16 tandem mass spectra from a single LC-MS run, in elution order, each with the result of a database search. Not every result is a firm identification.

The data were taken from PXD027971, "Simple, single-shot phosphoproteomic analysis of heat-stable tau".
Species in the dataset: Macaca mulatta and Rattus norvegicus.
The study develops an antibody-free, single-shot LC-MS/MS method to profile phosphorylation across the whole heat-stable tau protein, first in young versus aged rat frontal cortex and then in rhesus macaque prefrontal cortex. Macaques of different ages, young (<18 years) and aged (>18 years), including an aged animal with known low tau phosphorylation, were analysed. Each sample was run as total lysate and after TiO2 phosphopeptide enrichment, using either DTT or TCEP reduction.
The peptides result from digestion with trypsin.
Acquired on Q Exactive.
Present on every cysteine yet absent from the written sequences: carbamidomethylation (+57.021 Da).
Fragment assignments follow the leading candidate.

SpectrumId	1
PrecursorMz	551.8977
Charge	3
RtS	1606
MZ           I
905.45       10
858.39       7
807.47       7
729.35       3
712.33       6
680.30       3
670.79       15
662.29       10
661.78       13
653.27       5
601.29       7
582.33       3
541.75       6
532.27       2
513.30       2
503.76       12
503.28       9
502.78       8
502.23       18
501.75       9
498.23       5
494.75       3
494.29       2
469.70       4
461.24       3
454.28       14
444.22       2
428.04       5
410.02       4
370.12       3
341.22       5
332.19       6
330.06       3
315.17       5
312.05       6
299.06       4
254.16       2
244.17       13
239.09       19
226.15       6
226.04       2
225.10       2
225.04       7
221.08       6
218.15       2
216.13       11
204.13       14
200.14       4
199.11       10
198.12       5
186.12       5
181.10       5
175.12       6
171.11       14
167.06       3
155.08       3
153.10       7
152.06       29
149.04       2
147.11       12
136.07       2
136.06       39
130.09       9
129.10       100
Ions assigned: 147.11 is y1 +K | 204.13 is y2 +G | 332.19 is y3 +Q | 461.24 is y4 +E | 532.27 is y5 +A | 216.13 is b2 +SK | 129.10 is y1-H2O | 130.09 is y1-NH3 | 186.12 is y2-H2O | 315.17 is y3-NH3 | 601.29 is y6-H3PO4 | 729.35 is y7-H3PO4 | 858.39 is y8-H3PO4 | 498.23 is y9-H3PO4²⁺ | 541.75 is y10-H3PO4²⁺ | 670.79 is y12-H3PO4²⁺ | 198.12 is b2-H2O | 199.11 is b2-NH3 | 680.30 is b6-H2O
Peptide: SKEESHEQS[+79.9663]AEQGK
Probability correct: 0.99
Precursor error: +2.0 ppm
Share of listed intensity explained: 40%
Neutral mass: 1652.671 Da
Stretches of unproven order: S1-K2, E3-S9

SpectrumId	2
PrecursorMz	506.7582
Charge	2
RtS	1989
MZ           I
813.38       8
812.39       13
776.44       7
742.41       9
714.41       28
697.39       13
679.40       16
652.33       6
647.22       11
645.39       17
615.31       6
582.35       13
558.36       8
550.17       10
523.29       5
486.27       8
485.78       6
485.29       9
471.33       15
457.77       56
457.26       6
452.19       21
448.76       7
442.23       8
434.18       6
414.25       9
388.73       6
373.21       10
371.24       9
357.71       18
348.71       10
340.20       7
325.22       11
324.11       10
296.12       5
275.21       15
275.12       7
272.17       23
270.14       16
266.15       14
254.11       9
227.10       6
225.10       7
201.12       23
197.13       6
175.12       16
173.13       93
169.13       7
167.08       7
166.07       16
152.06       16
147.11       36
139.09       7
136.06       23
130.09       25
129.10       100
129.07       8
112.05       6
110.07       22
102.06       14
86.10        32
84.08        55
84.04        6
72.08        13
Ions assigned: 147.11 is y1 +K | 275.21 is y2 +K | 471.33 is y4 +PV | 558.36 is y5 +S | 645.39 is y6 +S | 812.39 is y7 +S[+79.9663] | 201.12 is b2 +SL | 129.10 is y1-H2O | 130.09 is y1-NH3 | 714.41 is y7-H3PO4 | 357.71 is y7-H3PO4²⁺ | 414.25 is y8-H3PO4²⁺ | 270.14 is b3-H3PO4 | 173.13 is a2 | 457.77 is parent-H3PO4²⁺ | 169.13 is internal-PV-CO | 197.13 is internal-PV | 325.22 is internal-PVK | 72.08 is immonium V | 84.08 is immonium K-NH3 | 86.10 is immonium L/I
Peptide: SLS[+79.9663]SSPVKK
Probability correct: 0.98
Precursor error: +1.6 ppm
Share of listed intensity explained: 58%
Neutral mass: 1011.502 Da
Stretches of unproven order: S1-L2, P6-V7

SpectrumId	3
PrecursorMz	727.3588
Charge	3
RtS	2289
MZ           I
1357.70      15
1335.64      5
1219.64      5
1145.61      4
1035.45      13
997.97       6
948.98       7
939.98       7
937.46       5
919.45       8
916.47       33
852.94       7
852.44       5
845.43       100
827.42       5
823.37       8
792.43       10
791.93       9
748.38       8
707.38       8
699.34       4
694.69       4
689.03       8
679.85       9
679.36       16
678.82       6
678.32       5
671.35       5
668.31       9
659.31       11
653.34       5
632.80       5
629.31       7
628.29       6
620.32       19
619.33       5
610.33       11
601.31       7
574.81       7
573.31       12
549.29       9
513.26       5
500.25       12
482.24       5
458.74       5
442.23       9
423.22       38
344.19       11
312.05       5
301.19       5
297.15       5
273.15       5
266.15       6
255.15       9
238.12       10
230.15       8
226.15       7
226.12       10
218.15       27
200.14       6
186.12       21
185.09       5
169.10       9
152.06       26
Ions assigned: 218.15 is y2 +AK | 549.29 is y5 +TTE | 620.32 is y6 +A | 748.38 is y7 +Q | 845.43 is y8 +P | 423.22 is y8²⁺ | 916.47 is y9 +A | 458.74 is y9²⁺ | 1145.61 is y11 +TK | 573.31 is y11²⁺ | 1357.70 is y13 +PD | 791.93 is y15²⁺ +PK | 997.97 is y19²⁺ | 186.12 is b2 +GK | 273.15 is b3 +S | 344.19 is b4 +A | 823.37 is b8 | 1035.45 is b10 +PD | 632.80 is b12²⁺ +TK | 1335.64 is b13 +A | 668.31 is b13²⁺ | 200.14 is y2-H2O | 827.42 is y8-H2O | 948.98 is y19-H3PO4²⁺ | 169.10 is b2-NH3 | 255.15 is b3-H2O | 500.25 is b6-H3PO4 | 937.46 is b10-H3PO4 | 619.33 is b13-H3PO4²⁺ | 659.31 is b13-H2O²⁺ | 694.69 is parent-H3PO4³⁺ | 226.12 is internal-PQ | 226.15 is internal-PK | 230.15 is internal-TK | 297.15 is internal-APQ | 301.19 is internal-TKA | 442.23 is internal-KPDT | 513.26 is internal-PDTKA | 628.29 is internal-PQATTE | 792.43 is y15²⁺ M+1
Peptide: GKSASS[+79.9663]PKPDTKAPQATTEAK
Probability correct: 0.75
Could also be: GKSAS[+79.9663]SPKPDTKAPQATTEAK, probability 0.20
The fragments leave the site open.
Neutral mass: 2179.055 Da

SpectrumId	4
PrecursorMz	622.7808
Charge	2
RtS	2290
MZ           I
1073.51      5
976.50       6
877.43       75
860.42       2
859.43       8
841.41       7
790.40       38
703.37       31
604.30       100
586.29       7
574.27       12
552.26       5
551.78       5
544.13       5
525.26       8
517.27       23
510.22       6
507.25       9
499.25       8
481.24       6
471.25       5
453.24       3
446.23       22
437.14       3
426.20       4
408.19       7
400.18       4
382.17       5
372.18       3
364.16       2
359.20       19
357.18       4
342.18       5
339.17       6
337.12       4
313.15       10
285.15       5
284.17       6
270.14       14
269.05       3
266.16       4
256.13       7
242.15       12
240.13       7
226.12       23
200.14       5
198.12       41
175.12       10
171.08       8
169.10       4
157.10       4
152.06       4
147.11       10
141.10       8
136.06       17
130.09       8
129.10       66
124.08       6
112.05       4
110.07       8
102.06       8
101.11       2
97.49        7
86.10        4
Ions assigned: 175.12 is y1 +R | 359.20 is y3 +PS | 446.23 is y4 +S | 517.27 is y5 +A | 604.30 is y6 +S | 703.37 is y7 +V | 790.40 is y8 +S | 877.43 is y9 +S | 976.50 is y10 +V | 269.05 is b2 +TS[+79.9663] | 342.18 is y3-NH3 | 586.29 is y6-H2O | 859.43 is y9-H2O | 171.08 is b2-H3PO4 | 270.14 is b3-H3PO4 | 357.18 is b4-H3PO4 | 437.14 is b4-H2O | 256.13 is internal-ASP
Peptide: TS[+79.9663]VSSVSASPSR
Probability correct: 0.90
Could also be: T[+79.9663]SVSSVSASPSR, probability 0.10
The fragments leave the site open.
Precursor error: +2.0 ppm
Share of listed intensity explained: 50%
Neutral mass: 1243.547 Da
Stretches of unproven order: T1-S2, P10-S11

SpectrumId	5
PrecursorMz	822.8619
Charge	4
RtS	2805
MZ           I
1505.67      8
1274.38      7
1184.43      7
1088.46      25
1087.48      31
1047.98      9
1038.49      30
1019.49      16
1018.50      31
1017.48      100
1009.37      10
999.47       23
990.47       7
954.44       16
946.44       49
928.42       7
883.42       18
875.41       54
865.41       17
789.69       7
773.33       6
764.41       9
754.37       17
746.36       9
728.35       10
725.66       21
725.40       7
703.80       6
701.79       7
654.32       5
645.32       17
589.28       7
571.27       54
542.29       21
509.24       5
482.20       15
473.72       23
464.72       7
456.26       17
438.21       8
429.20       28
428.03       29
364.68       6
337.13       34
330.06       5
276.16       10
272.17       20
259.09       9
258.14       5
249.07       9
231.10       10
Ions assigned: 276.16 is y2 +EK | 645.32 is b7 | 746.36 is b8 +T | 875.41 is b9 +E | 438.21 is b9²⁺ | 946.44 is b10 +A | 473.72 is b10²⁺ | 1017.48 is b11 +A | 509.24 is b11²⁺ | 258.14 is y2-H2O | 571.27 is y5-H3PO4 | 1009.37 is y9-H3PO4 | 1087.48 is y21-H3PO4²⁺ | 728.35 is b8-H2O | 364.68 is b8-H2O²⁺ | 429.20 is b9-H2O²⁺ | 928.42 is b10-H2O | 464.72 is b10-H2O²⁺ | 999.47 is b11-H2O | 990.47 is b21-NH3²⁺ | 1018.50 is b22-H2O²⁺ | 231.10 is internal-TE | 259.09 is internal-EE | 542.29 is internal-PATGSK
Peptide: KGEGTTATEAAPATGSKPDEPGKAGET[+79.9663]PS[+79.9663]EEK
Probability correct: 0.55
Could also be: KGEGTTATEAAPATGS[+79.9663]KPDEPGKAGET[+79.9663]PSEEK, probability 0.20; KGEGTTATEAAPATGS[+79.9663]KPDEPGKAGETPS[+79.9663]EEK, probability 0.05; KGEGTTATEAAPAT[+79.9663]GSKPDEPGKAGET[+79.9663]PSEEK, probability 0.05
The fragments leave the site open.
Neutral mass: 3287.418 Da

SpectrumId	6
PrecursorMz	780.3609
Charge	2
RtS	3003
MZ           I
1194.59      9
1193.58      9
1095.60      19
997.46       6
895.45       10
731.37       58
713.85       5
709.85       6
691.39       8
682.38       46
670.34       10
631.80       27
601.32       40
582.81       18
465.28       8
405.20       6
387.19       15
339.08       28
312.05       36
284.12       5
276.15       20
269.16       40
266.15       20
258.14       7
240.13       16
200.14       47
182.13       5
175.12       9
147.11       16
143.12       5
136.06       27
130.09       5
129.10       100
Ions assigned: 147.11 is y1 +K | 276.15 is y2 +E | 405.20 is y3 +E | 601.32 is y5 +PV | 997.46 is y8 +TKS[+79.9663] | 1193.58 is y10 +PV | 200.14 is b2 +AK | 129.10 is y1-H2O | 130.09 is y1-NH3 | 258.14 is y2-H2O | 387.19 is y3-H2O | 670.34 is y6-H3PO4 | 1095.60 is y10-H3PO4 | 631.80 is y11-H3PO4²⁺ | 182.13 is b2-H2O | 269.16 is b3-H3PO4 | 465.28 is b5-H3PO4 | 731.37 is parent-H3PO4²⁺ | 1194.59 is y10 M+1
Peptide: AKS[+79.9663]PVTKS[+79.9663]PVEEK
Probability correct: 0.95
Could also be: AKS[+79.9663]PVT[+79.9663]KSPVEEK, probability 0.05
The fragments leave the site open.
Precursor error: +1.8 ppm
Share of listed intensity explained: 65%
Neutral mass: 1558.707 Da
Stretches of unproven order: A1-K2, P4-V5, T6-S8, P9-V10

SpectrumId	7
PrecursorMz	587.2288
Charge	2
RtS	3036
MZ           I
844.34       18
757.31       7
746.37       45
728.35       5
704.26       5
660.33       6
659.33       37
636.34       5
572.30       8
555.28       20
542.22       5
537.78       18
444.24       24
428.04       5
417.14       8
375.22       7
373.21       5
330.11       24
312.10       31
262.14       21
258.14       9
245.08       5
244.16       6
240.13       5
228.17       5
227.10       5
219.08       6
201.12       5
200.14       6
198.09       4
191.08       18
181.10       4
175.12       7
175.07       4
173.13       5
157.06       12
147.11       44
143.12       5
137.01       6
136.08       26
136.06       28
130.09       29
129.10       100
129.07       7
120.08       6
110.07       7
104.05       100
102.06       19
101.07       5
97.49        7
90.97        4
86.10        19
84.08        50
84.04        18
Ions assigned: 147.11 is y1 +K | 262.14 is y2 +D | 375.22 is y3 +L | 542.22 is y4 +S[+79.9663] | 757.31 is y6 +SQ | 844.34 is y7 +S | 330.11 is b3 +[-17.0265]-QSM | 417.14 is b4 +S | 129.10 is y1-H2O | 130.09 is y1-NH3 | 444.24 is y4-H3PO4 | 572.30 is y5-H3PO4 | 659.33 is y6-H3PO4 | 746.37 is y7-H3PO4 | 312.10 is b3-H2O | 84.04 is a1 | 157.06 is internal-SS-H2O | 175.07 is internal-SS | 191.08 is internal-SM-CO | 219.08 is internal-SM | 84.08 is immonium K-NH3 | 86.10 is immonium L/I | 101.07 is immonium Q | 104.05 is immonium M
Peptide: [-17.0265]-QSMSSQS[+79.9663]LDK
Probability correct: 0.99
Precursor error: +0.8 ppm
Share of listed intensity explained: 72%
Neutral mass: 1172.443 Da
Stretches of unproven order: Q1-M3, S5-Q6

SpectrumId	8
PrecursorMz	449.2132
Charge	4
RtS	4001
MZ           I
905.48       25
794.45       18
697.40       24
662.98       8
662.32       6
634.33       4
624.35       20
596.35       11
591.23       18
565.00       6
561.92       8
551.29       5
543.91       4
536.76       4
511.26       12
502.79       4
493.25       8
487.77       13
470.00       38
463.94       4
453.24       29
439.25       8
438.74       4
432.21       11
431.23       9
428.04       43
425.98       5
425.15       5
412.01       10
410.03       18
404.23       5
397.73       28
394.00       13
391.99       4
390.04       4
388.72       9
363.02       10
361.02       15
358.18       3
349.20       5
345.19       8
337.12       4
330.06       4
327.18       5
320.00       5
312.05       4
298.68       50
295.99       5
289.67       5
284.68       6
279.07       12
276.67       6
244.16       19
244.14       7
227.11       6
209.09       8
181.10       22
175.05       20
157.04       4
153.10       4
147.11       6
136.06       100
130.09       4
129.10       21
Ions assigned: 147.11 is y1 +K | 244.16 is y2 +P | 697.40 is y6 | 349.20 is y6²⁺ | 794.45 is y7 +P | 397.73 is y7²⁺ | 536.76 is y9²⁺ +PT[+79.9663] | 358.18 is y9³⁺ | 244.14 is b2 +SR | 425.15 is b3 +T[+79.9663] | 129.10 is y1-H2O | 130.09 is y1-NH3 | 388.72 is y7-H2O²⁺ | 439.25 is y8-H3PO4²⁺ | 487.77 is y9-H3PO4²⁺ | 227.11 is b2-NH3 | 327.18 is b3-H3PO4 | 511.26 is b5-H3PO4 | 591.23 is b5-H2O | 624.35 is b6-H3PO4 | 551.29 is internal-PPARE
Peptide: SRT[+79.9663]PSLPT[+79.9663]PPAREPK
Probability correct: 0.85
Could also be: SRTPS[+79.9663]LPT[+79.9663]PPAREPK, probability 0.15
The fragments leave the site open.
Precursor error: -2.1 ppm
Share of listed intensity explained: 29%
Neutral mass: 1792.824 Da
Stretches of unproven order: S1-R2, P4-L6, P7-T8, P10-E13

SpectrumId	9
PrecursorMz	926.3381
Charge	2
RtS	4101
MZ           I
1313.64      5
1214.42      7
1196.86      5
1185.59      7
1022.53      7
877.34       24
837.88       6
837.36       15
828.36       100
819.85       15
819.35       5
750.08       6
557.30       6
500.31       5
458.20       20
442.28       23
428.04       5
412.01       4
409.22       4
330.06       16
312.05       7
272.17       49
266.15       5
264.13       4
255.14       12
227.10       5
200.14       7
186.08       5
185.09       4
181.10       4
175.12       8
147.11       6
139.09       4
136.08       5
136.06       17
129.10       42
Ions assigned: 175.12 is y1 +R | 272.17 is y2 +P | 442.28 is y4 +GL | 557.30 is y5 +D | 458.20 is b4 | 255.14 is y2-NH3 | 877.34 is parent-H3PO4²⁺
Peptide: RGEDAGMS[+79.9663]S[+79.9663]EDDGLPR
Probability correct: 0.90
Precursor error: +3.9 ppm
Share of listed intensity explained: 30%
Neutral mass: 1850.662 Da
Stretches of unproven order: R1-D4, A5-D11, G13-L14

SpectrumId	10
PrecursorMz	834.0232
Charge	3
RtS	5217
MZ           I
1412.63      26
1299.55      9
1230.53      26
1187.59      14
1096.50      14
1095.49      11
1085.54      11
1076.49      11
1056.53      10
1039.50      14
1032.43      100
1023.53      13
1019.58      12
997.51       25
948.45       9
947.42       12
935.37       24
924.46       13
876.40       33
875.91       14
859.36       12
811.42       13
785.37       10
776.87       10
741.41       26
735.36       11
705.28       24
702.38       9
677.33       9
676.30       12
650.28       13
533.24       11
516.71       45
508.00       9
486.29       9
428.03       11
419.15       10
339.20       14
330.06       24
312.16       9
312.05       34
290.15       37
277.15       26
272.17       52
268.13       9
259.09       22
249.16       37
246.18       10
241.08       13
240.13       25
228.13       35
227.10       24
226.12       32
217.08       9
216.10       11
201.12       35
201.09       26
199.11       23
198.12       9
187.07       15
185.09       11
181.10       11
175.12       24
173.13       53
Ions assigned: 175.12 is y1 +R | 290.15 is y2 +D | 533.24 is y4 +QD | 705.28 is y6 +GD | 935.37 is y8 +TE | 1032.43 is y9 +P | 516.71 is y9²⁺ | 1230.53 is y11 +PT | 216.10 is b2 +QS | 1299.55 is y12-H3PO4 | 650.28 is y12-H3PO4²⁺ | 1412.63 is y13-H3PO4 | 875.91 is y16-H3PO4²⁺ | 419.15 is b4-NH3 | 859.36 is b8-H2O | 1085.54 is b10-H2O | 339.20 is internal-PQL
Peptide: QSYGESPQLLS[+79.9663]PTPTEGDQDDR
Probability correct: 0.95
Precursor error: +1.6 ppm
Share of listed intensity explained: 32%
Neutral mass: 2499.048 Da
Stretches of unproven order: Q1-S2, Y3-S11, P12-T13, T15-E16, G17-D18, Q19-D20

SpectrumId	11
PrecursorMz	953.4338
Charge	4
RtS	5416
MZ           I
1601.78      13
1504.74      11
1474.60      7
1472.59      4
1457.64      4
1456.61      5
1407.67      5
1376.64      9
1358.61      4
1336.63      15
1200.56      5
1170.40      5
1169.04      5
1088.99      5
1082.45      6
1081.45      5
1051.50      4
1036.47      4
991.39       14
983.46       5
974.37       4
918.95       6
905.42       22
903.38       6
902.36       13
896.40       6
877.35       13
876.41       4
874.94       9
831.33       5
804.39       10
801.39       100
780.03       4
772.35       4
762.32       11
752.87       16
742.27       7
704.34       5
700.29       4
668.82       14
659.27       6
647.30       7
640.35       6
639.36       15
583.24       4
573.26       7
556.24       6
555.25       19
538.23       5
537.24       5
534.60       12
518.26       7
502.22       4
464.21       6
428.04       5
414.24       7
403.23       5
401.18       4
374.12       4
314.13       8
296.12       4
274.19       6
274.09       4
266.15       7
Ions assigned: 414.24 is y4 | 639.36 is y6 +PQ | 1051.50 is y10 | 1336.63 is y13 +PTS | 668.82 is y13²⁺ | 1407.67 is y14 +A | 704.34 is y14²⁺ | 1504.74 is y15 +P | 752.87 is y15²⁺ | 1601.78 is y16 +P | 801.39 is y16²⁺ | 534.60 is y16³⁺ | 874.94 is y17²⁺ +F | 1169.04 is y23²⁺ | 502.22 is b6 | 573.26 is b7 +A | 896.40 is b10 +PPE | 1474.60 is b16 | 555.25 is b7-H2O | 556.24 is b7-NH3 | 1036.47 is b12-H3PO4 | 1376.64 is b16-H3PO4 | 1456.61 is b16-H2O | 266.15 is internal-APP | 296.12 is internal-PES-H2O | 314.13 is internal-PES
Peptide: AGQGTSAPPEAS[+79.9663]PTAAPESSTSFPPAPTSGMSHPQPAAR
Probability correct: 0.85
Could also be: AGQGTSAPPEASPT[+79.9663]AAPESSTSFPPAPTSGMSHPQPAAR, probability 0.05
The fragments leave the site open.
Precursor error: +1.8 ppm
Share of listed intensity explained: 56%
Neutral mass: 3809.706 Da
Stretches of unproven order: A1-S6, P8-E10, A11-A16, P17-S22, P27-S29, G30-H33, P34-Q35, P36-R39

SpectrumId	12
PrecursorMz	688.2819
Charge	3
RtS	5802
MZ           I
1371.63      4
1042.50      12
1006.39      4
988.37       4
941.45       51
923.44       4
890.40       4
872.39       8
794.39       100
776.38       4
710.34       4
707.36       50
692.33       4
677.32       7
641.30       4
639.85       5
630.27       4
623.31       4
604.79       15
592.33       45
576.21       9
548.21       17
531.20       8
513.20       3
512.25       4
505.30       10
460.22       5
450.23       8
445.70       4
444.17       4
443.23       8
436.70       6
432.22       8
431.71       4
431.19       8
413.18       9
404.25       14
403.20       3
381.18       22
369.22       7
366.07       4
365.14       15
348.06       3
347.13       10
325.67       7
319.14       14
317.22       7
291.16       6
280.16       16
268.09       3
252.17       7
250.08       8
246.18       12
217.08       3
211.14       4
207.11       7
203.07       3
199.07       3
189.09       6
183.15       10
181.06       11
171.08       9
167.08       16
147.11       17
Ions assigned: 147.11 is y1 +K | 246.18 is y2 +V | 317.22 is y3 +A | 404.25 is y4 +S | 505.30 is y5 +T | 592.33 is y6 +S | 707.36 is y7 +D | 794.39 is y8 +S | 941.45 is y9 +F | 1042.50 is y10 +T | 217.08 is b2 +ES | 776.38 is y8-H2O | 923.44 is y9-H2O | 604.79 is y12-H3PO4²⁺ | 1371.63 is y13-H3PO4 | 199.07 is b2-H2O | 366.07 is b3-H2O | 576.21 is b5-H2O | 189.09 is a2 | 183.15 is internal-PL-CO | 203.07 is internal-SD | 211.14 is internal-PL
Peptide: ESS[+79.9663]PLYS[+79.9663]PTFSDSTSAVK
Probability correct: 0.95
Precursor error: +0.9 ppm
Share of listed intensity explained: 56%
Neutral mass: 2061.824 Da
Stretches of unproven order: E1-S2, S3-P8

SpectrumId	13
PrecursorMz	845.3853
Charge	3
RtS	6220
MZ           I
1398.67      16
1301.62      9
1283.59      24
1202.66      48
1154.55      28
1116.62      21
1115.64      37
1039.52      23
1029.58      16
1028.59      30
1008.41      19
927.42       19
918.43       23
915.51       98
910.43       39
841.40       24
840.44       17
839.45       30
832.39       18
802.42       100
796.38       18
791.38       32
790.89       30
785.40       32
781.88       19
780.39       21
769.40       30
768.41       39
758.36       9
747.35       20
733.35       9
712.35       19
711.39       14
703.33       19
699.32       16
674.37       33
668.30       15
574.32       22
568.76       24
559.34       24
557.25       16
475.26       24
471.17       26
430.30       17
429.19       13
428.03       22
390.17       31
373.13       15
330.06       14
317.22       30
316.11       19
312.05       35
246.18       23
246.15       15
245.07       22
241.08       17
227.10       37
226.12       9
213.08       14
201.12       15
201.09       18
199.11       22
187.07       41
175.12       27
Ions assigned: 246.18 is y2 +VK | 317.22 is y3 +A | 430.30 is y4 +I | 559.34 is y5 +E | 674.37 is y6 +D | 802.42 is y7 +Q | 915.51 is y8 +I | 1028.59 is y9 +L | 1115.64 is y10 +S | 1202.66 is y11 +S | 187.07 is b2 +AD | 316.11 is b3 +E | 373.13 is b4 +G | 758.36 is b7 +KKE | 785.40 is y7-NH3 | 841.40 is b8-H3PO4 | 1008.41 is b9-H3PO4
Peptide: ADEGKKET[+79.9663]S[+79.9663]PESSLIQDEIAVK
Probability correct: 0.95
Precursor error: +4.1 ppm
Share of listed intensity explained: 37%
Neutral mass: 2533.134 Da
Stretches of unproven order: A1-D2, K5-E7, T8-E11, V21-K22

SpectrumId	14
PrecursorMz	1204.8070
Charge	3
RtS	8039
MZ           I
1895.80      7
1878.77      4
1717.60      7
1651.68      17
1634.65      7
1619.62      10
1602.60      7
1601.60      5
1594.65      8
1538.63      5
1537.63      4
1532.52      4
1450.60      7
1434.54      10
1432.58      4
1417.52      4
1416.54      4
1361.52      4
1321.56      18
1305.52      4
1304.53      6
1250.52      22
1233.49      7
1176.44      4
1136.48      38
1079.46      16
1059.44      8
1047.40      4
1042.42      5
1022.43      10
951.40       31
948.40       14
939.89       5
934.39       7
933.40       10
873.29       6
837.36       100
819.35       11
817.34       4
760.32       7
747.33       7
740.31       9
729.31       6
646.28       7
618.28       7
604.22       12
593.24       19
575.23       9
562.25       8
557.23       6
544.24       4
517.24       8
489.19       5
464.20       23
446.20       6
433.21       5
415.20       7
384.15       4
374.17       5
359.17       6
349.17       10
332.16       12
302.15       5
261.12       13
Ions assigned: 349.17 is y3 +DSK | 464.20 is y4 +D | 593.24 is y5 +E | 740.31 is y6 +F | 837.36 is y7 +P | 951.40 is y8 +N | 1022.43 is y9 +A | 1079.46 is y10 +G | 1136.48 is y11 +G | 1250.52 is y12 +N | 1321.56 is y13 +A | 1450.60 is y14 +E | 1537.63 is y15 +S | 1594.65 is y16 +G | 1651.68 is y17 +G | 1895.80 is y19 +PF | 948.40 is y19²⁺ | 446.20 is b4 | 517.24 is b5 +A | 618.28 is b6 +T | 747.33 is b7 +E | 933.40 is b8 +W | 1717.60 is b15 | 819.35 is y7-H2O | 1233.49 is y12-NH3 | 1304.53 is y13-NH3 | 1432.58 is y14-H2O | 760.32 is y15-H2O²⁺ | 1634.65 is y17-NH3 | 817.34 is y17-H2O²⁺ | 1878.77 is y19-NH3 | 939.89 is y19-NH3²⁺ | 729.31 is b7-H2O | 1361.52 is b12-H3PO4 | 1619.62 is b15-H3PO4 | 261.12 is internal-PY | 302.15 is internal-PFG | 332.16 is internal-PYA | 359.17 is internal-NPF | 374.17 is internal-PFE | 433.21 is internal-PYAT | 489.19 is internal-PFED | 562.25 is internal-PYATE | 604.22 is internal-PFEDD | 1538.63 is y15 M+1
Peptide: GQPYATEWS[+79.9663]DDESGNPFGGSEANGGANPFEDDSK
Probability correct: 0.65
Could also be: GQPYATEWSDDES[+79.9663]GNPFGGSEANGGANPFEDDSK, probability 0.30
The fragments leave the site open.
Neutral mass: 3611.399 Da

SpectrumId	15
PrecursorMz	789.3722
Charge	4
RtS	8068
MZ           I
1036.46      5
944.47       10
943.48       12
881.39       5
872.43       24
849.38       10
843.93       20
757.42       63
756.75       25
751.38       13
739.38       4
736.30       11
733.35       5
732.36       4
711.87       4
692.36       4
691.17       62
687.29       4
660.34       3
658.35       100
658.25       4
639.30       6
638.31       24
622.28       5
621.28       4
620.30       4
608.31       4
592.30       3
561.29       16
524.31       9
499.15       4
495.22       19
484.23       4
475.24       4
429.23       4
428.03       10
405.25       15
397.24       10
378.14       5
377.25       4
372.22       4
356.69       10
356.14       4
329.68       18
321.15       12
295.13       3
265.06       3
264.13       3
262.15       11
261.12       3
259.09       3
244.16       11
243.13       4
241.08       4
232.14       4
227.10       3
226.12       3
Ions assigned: 262.15 is y2 +SR | 561.29 is y5 +GLE | 658.35 is y6 +P | 329.68 is y6²⁺ | 757.42 is y7 +V | 872.43 is y8 +D | 943.48 is y9 +A | 751.38 is b7 | 484.23 is b9²⁺ +SE | 739.38 is y15-H2O²⁺ | 733.35 is b7-H2O | 1036.46 is b10-H3PO4 | 736.30 is b13-H2O²⁺ | 227.10 is internal-PE | 241.08 is internal-EE-H2O | 243.13 is internal-EL | 259.09 is internal-EE | 265.06 is internal-S[+79.9663]P | 356.14 is internal-PEE
Peptide: ENGHVTISES[+79.9663]PEELGTPGPSLADVPGLESR
Probability correct: 0.40
Could also be: ENGHVTISESPEELGT[+79.9663]PGPSLADVPGLESR, probability 0.25; ENGHVTISESPEELGTPGPS[+79.9663]LADVPGLESR, probability 0.10; ENGHVTIS[+79.9663]ESPEELGTPGPSLADVPGLESR, probability 0.10
The fragments leave the site open.
Neutral mass: 3153.460 Da

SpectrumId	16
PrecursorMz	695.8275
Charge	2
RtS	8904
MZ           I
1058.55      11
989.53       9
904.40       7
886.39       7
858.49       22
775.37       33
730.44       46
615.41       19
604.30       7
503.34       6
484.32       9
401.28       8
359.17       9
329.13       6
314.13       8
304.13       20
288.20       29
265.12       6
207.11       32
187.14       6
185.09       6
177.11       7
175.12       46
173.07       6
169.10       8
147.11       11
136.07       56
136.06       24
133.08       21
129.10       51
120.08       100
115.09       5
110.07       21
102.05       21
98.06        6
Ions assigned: 175.12 is y1 +R | 288.20 is y2 +I | 401.28 is y3 +L | 615.41 is y5 +LT | 730.44 is y6 +D | 858.49 is y7 +Q | 989.53 is y8 +M | 484.32 is y4-H2O | 1058.55 is y9-H3PO4 | 304.13 is b3-H3PO4 | 207.11 is a2 | 120.08 is immonium F
Peptide: SFS[+79.9663]MQDLTLIR
Probability correct: 0.80
Could also be: S[+79.9663]FSMQDLTLIR, probability 0.15
The fragments leave the site open.
Neutral mass: 1389.640 Da